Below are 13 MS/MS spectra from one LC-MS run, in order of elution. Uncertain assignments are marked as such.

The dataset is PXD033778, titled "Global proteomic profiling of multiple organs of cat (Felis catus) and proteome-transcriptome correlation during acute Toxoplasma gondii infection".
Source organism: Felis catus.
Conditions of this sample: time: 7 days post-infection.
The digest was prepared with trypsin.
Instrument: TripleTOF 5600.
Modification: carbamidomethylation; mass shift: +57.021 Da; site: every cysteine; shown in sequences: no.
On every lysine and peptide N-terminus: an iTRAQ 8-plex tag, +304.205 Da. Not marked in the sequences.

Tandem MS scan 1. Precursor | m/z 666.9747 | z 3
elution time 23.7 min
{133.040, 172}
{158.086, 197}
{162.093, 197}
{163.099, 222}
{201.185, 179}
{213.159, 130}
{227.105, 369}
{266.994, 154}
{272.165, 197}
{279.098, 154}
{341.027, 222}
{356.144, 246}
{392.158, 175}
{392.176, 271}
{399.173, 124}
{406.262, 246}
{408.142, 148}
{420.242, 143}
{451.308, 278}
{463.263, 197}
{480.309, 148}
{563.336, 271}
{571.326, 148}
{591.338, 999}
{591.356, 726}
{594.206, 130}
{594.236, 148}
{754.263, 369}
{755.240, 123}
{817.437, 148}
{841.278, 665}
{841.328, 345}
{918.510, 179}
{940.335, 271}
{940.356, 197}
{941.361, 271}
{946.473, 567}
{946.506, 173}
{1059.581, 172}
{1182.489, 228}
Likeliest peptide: TGQPEELVSCSDCGR
Estimated probability: 0.99
Mass error: -3.3 ppm | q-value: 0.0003
What each peak is:
392.176  y3+
594.236  y5+
754.263  y6+
841.278  y7+
940.356  y8+
1182.489  y10+
406.262  b1+
591.338  b3+
817.437  b5+
946.473  b6+
1059.581  b7+
563.336  a3+
213.159  int. LV
227.105  int. PE
356.144  int. PEE

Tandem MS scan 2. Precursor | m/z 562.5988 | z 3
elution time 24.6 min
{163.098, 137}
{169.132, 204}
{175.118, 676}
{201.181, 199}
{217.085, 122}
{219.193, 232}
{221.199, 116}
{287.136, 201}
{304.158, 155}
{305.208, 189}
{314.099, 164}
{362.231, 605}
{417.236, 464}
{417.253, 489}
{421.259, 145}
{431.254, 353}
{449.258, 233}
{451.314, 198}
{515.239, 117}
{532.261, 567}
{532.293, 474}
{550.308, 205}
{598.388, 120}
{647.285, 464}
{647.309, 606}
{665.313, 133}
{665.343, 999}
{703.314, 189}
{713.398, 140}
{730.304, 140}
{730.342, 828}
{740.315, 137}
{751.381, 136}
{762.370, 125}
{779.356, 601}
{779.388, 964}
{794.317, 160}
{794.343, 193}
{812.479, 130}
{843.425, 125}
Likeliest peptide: GSTDNLM[+15.9949]DDIER
Estimated probability: 0.99
Mass error: -8.0 ppm | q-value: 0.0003
What each peak is:
175.118  y1+
304.158  y2+
417.253  y3+
647.309  y5+
794.343  y6+
362.231  b1+
449.258  b2+
550.308  b3+
665.343  b4+
779.388  b5+
287.136  y2-NH3+
515.239  y4-NH3+
843.425  y7-CH4SO+
431.254  b2-H2O+
532.293  b3-H2O+
762.370  b5-NH3+

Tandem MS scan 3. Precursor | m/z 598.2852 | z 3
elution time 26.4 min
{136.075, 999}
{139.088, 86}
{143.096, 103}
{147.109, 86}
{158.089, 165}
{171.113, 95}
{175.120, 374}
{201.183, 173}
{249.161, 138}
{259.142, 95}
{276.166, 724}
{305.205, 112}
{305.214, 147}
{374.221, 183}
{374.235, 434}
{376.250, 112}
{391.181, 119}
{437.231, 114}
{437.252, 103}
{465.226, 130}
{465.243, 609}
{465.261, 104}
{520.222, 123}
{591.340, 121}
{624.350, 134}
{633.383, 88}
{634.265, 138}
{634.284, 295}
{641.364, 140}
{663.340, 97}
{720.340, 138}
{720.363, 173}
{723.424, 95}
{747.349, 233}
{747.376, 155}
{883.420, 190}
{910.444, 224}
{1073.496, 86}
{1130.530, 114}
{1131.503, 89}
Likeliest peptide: CPTGYYLNEDTR
Estimated probability: 0.99
Mass error: -3.7 ppm | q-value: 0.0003
What each peak is:
175.120  y1+
276.166  y2+
634.284  y5+
747.376  y6+
910.444  y7+
1073.496  y8+
1130.530  y9+
465.243  b1+
663.340  b3+
720.363  b4+
883.420  b5+
158.089  y1-NH3+
259.142  y2-NH3+
437.252  a1+
136.075  imm Y
305.214  whole tag

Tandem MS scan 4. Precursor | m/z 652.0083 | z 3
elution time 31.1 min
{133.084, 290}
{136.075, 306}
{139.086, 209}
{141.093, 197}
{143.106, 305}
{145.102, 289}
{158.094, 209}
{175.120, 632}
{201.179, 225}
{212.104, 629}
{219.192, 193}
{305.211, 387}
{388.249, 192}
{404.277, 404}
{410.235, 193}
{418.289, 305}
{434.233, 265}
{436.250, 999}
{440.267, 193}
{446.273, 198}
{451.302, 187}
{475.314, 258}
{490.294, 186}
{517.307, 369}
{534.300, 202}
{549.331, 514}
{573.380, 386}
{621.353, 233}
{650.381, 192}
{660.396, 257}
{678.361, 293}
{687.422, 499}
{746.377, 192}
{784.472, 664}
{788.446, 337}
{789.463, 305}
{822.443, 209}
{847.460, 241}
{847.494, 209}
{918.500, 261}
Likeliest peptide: MITGDSQETAVAIASR
Estimated probability: 0.99
Mass error: -5.8 ppm | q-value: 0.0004
What each peak is:
175.120  y1+
446.273  y4+
517.307  y5+
687.422  y7+
436.250  b1+
549.331  b2+
650.381  b3+
822.443  b5+
158.094  y1-NH3+
305.211  whole tag

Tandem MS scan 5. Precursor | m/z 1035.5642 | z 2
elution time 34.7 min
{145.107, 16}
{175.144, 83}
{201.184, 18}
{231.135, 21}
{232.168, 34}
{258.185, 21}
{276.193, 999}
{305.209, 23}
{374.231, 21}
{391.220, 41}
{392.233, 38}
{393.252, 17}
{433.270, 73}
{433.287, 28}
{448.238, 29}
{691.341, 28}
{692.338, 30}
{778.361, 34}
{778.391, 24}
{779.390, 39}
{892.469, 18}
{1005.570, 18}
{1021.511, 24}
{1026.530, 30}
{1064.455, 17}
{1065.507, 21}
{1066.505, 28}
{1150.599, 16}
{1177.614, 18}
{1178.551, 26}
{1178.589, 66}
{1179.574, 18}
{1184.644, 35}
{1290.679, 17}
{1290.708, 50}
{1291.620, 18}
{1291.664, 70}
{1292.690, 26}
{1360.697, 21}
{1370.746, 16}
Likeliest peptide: QPAVGEPAEATVTVLAGR
Estimated probability: 0.60
What each peak is:
1184.644  y12+
1370.746  y14+
433.270  b1+

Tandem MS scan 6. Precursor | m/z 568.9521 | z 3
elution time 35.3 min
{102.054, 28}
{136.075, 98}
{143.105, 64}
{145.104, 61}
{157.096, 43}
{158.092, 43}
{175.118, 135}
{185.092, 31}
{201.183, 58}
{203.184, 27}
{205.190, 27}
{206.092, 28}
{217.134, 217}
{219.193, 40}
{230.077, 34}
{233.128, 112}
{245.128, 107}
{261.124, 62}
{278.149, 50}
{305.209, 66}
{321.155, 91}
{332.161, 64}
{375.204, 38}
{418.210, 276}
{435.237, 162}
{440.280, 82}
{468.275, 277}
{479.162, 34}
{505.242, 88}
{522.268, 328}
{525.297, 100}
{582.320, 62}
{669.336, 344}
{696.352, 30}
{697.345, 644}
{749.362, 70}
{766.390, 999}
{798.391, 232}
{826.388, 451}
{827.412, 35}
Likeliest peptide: YGGDEIPFSPYR
Estimated probability: 0.99
Mass error: -6.9 ppm | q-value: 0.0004
What each peak is:
175.118  y1+
435.237  y3+
522.268  y4+
669.336  y5+
766.390  y6+
468.275  b1+
525.297  b2+
582.320  b3+
697.345  b4+
826.388  b5+
158.092  y1-NH3+
321.155  y2-NH3+
418.210  y3-NH3+
505.242  y4-NH3+
749.362  y6-NH3+
440.280  a1+
798.391  a5+
157.096  int. SP-CO
185.092  int. SP
217.134  int. PF-CO
230.077  int. GGD
233.128  int. PY-CO
245.128  int. PF
261.124  int. PY
332.161  int. PFS
102.054  imm E
136.075  imm Y

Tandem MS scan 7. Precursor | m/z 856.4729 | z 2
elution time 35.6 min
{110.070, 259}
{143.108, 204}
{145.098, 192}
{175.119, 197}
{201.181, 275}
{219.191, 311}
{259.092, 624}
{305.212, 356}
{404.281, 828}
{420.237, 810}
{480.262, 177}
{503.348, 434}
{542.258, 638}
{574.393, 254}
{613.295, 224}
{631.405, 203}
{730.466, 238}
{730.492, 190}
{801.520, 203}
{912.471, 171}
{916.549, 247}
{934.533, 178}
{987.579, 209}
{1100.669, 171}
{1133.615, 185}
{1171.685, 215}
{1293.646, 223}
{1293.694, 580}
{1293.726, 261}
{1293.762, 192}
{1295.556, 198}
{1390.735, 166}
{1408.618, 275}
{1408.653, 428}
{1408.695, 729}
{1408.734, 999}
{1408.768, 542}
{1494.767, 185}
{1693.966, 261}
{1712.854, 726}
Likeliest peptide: DGSLTQLNVAFSR
Estimated probability: 0.90
Mass error: +6.1 ppm | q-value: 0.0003
What each peak is:
175.119  y1+
480.262  y4+
420.237  b1+
1133.615  b8+
305.212  whole tag

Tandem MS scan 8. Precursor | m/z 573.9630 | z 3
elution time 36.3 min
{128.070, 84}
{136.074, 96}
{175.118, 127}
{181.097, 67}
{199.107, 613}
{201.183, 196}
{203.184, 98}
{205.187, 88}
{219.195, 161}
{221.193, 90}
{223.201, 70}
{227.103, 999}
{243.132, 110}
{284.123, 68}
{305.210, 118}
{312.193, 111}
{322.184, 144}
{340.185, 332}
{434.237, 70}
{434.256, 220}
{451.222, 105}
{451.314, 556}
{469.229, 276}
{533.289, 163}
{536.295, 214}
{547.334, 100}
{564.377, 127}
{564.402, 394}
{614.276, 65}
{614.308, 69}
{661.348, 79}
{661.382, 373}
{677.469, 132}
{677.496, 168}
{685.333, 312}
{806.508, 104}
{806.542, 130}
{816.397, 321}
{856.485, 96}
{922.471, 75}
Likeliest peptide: SSGLTDGIAYEFR
Estimated probability: 0.90
Mass error: -6.4 ppm | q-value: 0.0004
What each peak is:
175.118  y1+
322.184  y2+
451.222  y3+
685.333  y5+
536.295  b3+
922.471  b7+
136.074  imm Y
305.210  whole tag

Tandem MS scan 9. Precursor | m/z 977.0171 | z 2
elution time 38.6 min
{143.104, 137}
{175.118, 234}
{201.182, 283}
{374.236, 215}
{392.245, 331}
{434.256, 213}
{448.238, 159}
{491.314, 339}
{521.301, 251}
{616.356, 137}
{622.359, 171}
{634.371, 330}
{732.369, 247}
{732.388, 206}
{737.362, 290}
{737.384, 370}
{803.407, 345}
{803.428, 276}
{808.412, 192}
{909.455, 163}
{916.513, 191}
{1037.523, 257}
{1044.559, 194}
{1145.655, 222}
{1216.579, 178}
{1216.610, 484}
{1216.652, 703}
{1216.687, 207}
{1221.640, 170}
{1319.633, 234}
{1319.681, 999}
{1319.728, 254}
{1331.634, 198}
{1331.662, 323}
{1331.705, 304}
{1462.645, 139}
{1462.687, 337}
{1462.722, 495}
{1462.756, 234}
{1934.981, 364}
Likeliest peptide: SVMDATQIAGLNCLR
Estimated probability: 0.99
Mass error: +3.6 ppm | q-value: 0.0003
What each peak is:
175.118  y1+
448.238  y3+
732.388  y6+
803.428  y7+
916.513  y8+
1044.559  y9+
1216.652  y11+
1331.662  y12+
1462.722  y13+
392.245  b1+
491.314  b2+
622.359  b3+
737.384  b4+
808.412  b5+
909.455  b6+
1037.523  b7+
1221.640  b9+

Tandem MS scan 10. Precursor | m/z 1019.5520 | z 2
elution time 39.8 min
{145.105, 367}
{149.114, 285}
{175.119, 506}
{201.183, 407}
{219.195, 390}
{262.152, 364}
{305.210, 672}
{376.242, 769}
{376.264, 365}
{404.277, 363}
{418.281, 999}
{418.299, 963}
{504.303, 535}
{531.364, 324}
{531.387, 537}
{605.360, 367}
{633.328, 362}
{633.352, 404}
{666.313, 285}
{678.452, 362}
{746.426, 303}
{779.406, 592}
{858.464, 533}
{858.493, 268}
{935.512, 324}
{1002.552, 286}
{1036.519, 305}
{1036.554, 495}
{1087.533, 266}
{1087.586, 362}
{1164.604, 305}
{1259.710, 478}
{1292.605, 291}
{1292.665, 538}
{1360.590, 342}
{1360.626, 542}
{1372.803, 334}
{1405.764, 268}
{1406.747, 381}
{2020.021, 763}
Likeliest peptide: AQELQQTGVLGAFESR
Estimated probability: 0.99
Mass error: +4.7 ppm | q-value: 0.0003
What each peak is:
175.119  y1+
262.152  y2+
666.313  y6+
779.406  y7+
935.512  y9+
1036.554  y10+
1164.604  y11+
1292.665  y12+
1405.764  y13+
504.303  b2+
633.352  b3+
746.426  b4+
1002.552  b6+
1259.710  b9+
605.360  a3+

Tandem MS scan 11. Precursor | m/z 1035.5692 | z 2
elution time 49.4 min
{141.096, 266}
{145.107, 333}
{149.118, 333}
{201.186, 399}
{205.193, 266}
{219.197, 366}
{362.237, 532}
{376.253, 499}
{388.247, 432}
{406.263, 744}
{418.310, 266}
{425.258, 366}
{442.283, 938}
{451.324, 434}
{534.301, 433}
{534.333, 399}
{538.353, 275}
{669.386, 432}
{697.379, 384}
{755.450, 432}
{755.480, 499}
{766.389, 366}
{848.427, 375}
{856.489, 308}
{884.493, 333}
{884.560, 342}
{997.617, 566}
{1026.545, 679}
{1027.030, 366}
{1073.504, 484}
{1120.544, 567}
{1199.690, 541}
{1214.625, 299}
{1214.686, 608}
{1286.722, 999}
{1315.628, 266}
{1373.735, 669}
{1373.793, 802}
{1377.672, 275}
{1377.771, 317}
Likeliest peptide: TQYSSAMLESLLPGIR
Estimated probability: 0.90
Mass error: +5.1 ppm | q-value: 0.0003
What each peak is:
442.283  y4+
755.480  y7+
997.617  y9+
1199.690  y11+
1286.722  y12+
1373.735  y13+
406.263  b1+
697.379  b3+
1073.504  b7+
1315.628  b9+
425.258  y4-NH3+
766.389  b4-H2O+
669.386  a3+
1026.545  prec-H2O++
1027.030  prec-NH3++

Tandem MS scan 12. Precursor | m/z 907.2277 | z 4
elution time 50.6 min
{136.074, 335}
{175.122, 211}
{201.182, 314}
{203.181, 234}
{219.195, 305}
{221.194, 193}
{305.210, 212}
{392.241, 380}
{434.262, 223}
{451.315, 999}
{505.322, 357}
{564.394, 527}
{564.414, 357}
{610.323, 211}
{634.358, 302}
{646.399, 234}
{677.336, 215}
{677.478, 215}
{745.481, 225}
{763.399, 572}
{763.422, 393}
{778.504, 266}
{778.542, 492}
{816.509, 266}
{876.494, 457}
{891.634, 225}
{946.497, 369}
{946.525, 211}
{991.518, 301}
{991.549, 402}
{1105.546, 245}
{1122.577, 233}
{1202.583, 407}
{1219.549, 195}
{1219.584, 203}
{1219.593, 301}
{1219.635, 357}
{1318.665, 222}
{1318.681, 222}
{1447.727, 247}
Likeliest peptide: SIEELNNNVESVSQSSSSTFQYITLLK
Estimated probability: 0.90
Mass error: -4.6 ppm | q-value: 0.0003
What each peak is:
451.315  y1+
564.394  y2+
677.478  y3+
778.542  y4+
891.634  y5+
1318.681  y21++
392.241  b1+
505.322  b2+
634.358  b3+
763.422  b4+
876.494  b5+
136.074  imm Y
305.210  whole tag

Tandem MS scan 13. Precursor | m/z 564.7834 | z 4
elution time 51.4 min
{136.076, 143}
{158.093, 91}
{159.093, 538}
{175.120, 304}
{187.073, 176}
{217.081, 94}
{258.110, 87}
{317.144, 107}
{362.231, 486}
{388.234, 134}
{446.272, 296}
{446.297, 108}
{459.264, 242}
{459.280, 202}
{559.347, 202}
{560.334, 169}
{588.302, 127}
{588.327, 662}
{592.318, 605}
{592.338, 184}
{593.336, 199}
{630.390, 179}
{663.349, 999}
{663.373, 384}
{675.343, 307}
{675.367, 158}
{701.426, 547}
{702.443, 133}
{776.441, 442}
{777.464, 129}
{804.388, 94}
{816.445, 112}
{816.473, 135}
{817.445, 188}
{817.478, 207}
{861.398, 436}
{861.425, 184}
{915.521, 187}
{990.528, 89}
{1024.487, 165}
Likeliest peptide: GPELLTM[+15.9949]WFGESEANVR
Estimated probability: 0.99
Mass error: -6.8 ppm | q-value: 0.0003
What each peak is:
175.120  y1+
388.234  y3+
459.264  y4+
588.302  y5+
675.343  y6+
804.388  y7+
861.398  y8+
362.231  b1+
459.280  b2+
588.327  b3+
701.426  b4+
158.093  y1-NH3+
560.334  a3+
217.081  int. ES
159.093  imm W